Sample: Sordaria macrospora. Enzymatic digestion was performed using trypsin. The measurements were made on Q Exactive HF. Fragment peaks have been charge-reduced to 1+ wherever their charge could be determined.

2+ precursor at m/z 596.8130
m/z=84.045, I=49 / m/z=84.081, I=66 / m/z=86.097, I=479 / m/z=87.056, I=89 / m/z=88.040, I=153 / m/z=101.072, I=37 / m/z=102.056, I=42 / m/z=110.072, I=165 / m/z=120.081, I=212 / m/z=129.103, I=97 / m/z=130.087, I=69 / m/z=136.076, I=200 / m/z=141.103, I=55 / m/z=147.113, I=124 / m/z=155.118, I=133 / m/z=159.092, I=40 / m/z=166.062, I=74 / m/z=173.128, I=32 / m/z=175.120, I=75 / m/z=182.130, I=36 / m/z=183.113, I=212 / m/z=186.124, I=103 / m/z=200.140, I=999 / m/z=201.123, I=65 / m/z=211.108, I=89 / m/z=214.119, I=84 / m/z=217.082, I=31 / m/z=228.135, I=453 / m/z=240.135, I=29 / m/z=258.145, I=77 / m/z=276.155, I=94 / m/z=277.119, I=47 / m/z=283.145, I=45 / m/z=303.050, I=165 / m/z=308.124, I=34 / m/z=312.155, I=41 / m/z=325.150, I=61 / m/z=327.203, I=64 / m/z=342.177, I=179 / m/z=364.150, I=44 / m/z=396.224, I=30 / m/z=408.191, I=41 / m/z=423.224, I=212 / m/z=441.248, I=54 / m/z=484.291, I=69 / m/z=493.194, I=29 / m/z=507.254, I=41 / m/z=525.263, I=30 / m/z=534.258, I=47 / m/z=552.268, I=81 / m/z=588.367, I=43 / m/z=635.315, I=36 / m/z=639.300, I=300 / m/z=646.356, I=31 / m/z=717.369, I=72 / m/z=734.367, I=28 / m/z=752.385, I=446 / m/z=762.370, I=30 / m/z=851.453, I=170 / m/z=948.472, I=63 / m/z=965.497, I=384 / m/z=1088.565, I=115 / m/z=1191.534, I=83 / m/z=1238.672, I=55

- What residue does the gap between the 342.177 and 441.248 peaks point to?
  The gap equals 99.071 and corresponds to valine (V), which has a residue mass of 99.068.

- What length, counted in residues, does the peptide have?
  10 residues long.

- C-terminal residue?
  K, lysine.

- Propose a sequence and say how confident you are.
  NLNVLSEFEK
Confidence: 0.99

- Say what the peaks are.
  147.113 → y1
276.155 → y2
423.224 → y3
552.268 → y4
639.300 → y5
752.385 → y6
851.453 → y7
965.497 → y8
228.135 → b2
342.177 → b3
441.248 → b4
129.103 → y1-H2O
130.087 → y1-NH3
258.145 → y2-H2O
534.258 → y4-H2O
734.367 → y6-H2O
948.472 → y8-NH3
211.108 → b2-NH3
325.150 → b3-NH3
87.056 → a1
200.140 → a2
173.128 → int LS-CO
183.113 → int LS-H2O
186.124 → int NV-CO
201.123 → int LS
214.119 → int NV
217.082 → int SE
277.119 → int EF
327.203 → int LNV
364.150 → int SEF
493.194 → int SEFE
84.045 → immonium E-H2O
84.081 → immonium K-NH3
86.097 → immonium L/I
102.056 → immonium E
120.081 → immonium F

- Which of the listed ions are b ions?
  b2, b3 and b4.

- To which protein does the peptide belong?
  Elongation factor 1 alpha-like protein (SMACR_06156, A0A8S8ZEB7), residues 145 to 154.

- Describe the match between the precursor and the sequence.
  The mass error is -1.8 ppm, as the calculated m/z is 596.8141.